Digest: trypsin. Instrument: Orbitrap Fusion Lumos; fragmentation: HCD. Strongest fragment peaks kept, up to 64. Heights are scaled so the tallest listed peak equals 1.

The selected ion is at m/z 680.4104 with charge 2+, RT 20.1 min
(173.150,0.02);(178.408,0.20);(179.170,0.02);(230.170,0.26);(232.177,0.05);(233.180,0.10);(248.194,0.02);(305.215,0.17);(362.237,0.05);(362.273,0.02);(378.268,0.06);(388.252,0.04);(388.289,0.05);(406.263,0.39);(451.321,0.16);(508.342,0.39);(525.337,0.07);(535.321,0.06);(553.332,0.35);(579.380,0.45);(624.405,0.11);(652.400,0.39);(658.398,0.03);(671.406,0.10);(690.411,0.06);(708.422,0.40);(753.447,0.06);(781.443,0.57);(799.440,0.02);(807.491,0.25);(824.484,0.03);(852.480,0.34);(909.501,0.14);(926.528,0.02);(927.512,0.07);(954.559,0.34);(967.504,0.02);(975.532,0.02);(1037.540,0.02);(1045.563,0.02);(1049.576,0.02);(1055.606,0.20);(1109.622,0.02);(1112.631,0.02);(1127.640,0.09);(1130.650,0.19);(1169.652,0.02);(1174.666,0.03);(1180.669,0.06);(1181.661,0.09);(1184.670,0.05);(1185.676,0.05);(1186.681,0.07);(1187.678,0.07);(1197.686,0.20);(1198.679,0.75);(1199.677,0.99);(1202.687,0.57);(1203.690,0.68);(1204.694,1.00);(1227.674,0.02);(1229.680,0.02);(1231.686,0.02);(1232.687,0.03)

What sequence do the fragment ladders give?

Converting the precursor at m/z 680.4104 (2+) to neutral mass gives 1358.806 Da.

The y-ion series, read from the C-terminus, with a start of 19.018 (water plus a proton):
y1 451.321: +432.303 = K(+304.21)
y2 508.342: +57.021 = G
y3 579.380: +71.038 = A
y4 708.422: +129.042 = E
y5 807.491: +99.069 = V
y6 954.559: +147.068 = F
Difference between MH+ and the last y ion: 405.25 = T with the terminal +304.21

b series | from N-terminus | start H+ (1.007):
b1 406.263: +405.256 = T with the terminal +304.21
b2 553.332: +147.069 = F
b3 652.400: +99.068 = V
b4 781.443: +129.043 = E
b5 852.480: +71.037 = A
b6 909.501: +57.021 = G
From the end of the b ladder to the whole peptide (MH+, less water): 432.30 = K(+304.21)

Matched to [+304.2071]-TFVEAGK[+304.2071], 1358.805 Da calc.

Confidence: 99%
Matched peaks: 451.321: y1, 508.342: y2, 579.380: y3, 708.422: y4, 807.491: y5, 954.559: y6, 406.263: b1, 553.332: b2, 652.400: b3, 781.443: b4, 852.480: b5, 909.501: b6, 690.411: y4-H2O, 535.321: b2-H2O, 378.268: a1, 525.337: a2, 624.405: a3, 753.447: a4, 824.484: a5, 671.406: precursor-H2O²⁺, 305.215: tag ion